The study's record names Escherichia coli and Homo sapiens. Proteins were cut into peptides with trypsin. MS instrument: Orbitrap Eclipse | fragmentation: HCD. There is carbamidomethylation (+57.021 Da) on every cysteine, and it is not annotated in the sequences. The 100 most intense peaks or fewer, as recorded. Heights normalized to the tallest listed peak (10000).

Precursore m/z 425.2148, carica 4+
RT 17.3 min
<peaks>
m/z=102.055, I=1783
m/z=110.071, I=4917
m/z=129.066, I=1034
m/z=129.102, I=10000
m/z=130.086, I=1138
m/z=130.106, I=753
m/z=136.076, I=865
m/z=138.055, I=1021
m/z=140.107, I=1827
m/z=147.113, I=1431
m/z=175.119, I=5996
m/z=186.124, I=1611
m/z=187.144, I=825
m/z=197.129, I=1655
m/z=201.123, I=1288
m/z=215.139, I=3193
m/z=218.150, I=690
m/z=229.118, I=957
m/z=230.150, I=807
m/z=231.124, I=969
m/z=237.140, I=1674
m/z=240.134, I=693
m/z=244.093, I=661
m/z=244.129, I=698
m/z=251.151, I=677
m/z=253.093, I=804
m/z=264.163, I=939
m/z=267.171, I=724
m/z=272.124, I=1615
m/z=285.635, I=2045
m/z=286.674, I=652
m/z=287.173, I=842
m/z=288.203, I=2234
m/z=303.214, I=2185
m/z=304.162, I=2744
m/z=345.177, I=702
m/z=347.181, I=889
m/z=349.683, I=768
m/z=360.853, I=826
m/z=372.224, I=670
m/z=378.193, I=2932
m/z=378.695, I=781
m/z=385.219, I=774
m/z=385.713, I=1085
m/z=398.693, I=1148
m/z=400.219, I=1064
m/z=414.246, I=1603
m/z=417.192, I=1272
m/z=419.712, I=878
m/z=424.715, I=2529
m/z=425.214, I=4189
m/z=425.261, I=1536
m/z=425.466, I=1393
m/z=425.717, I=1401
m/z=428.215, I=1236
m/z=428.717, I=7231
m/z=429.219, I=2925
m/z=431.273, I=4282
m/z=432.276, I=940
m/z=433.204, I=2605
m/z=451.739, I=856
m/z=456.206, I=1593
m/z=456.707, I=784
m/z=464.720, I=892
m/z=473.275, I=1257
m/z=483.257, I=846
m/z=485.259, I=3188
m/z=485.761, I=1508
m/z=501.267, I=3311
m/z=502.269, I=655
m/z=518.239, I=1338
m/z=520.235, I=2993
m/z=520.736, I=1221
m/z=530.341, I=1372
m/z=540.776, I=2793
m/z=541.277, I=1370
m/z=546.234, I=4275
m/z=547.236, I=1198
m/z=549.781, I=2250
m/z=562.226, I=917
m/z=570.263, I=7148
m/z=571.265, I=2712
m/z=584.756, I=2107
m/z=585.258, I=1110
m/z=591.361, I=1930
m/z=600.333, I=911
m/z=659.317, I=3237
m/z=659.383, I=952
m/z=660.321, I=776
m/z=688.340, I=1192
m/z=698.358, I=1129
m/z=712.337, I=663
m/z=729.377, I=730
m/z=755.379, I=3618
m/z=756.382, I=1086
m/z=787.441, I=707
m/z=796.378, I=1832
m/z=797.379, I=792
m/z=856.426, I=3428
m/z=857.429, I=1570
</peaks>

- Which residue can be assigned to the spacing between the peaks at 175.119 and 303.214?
  The match is lysine (K): gap 128.095, residue mass 128.095.

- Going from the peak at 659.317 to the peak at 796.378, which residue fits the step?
  Observed 137.061, residue mass 137.059, matched to histidine (H).

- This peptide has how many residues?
  13 residues long.

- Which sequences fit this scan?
  RMEELHN(+0.98)QEVQKR, 99%

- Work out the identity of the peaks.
  - 175.119: y1
- 303.214: y2
- 431.273: y3
- 530.341: y4
- 659.383: y5
- 787.441: y6
- 451.739: y7^2
- 347.181: y8^3
- 417.192: b3
- 546.234: b4
- 659.317: b5
- 796.378: b6
- 398.693: b6^2
- 456.206: b7^2
- 520.235: b8^2
- 584.756: b9^2
- 414.246: y3-NH3
- 385.219: y6-H2O^2
- 385.713: y6-NH3^2
- 518.239: a4
- 425.214: precursor^4
- 102.055: E immonium
- 110.071: H immonium
- 425.466: precursor^4+i
- 425.717: precursor^4+2i
- 432.276: y3+i
- 456.707: b7^2+i
- 520.736: b8^2+i
- 547.236: b4+i
- 585.258: b9^2+i
- 660.321: b5+i
- 797.379: b6+i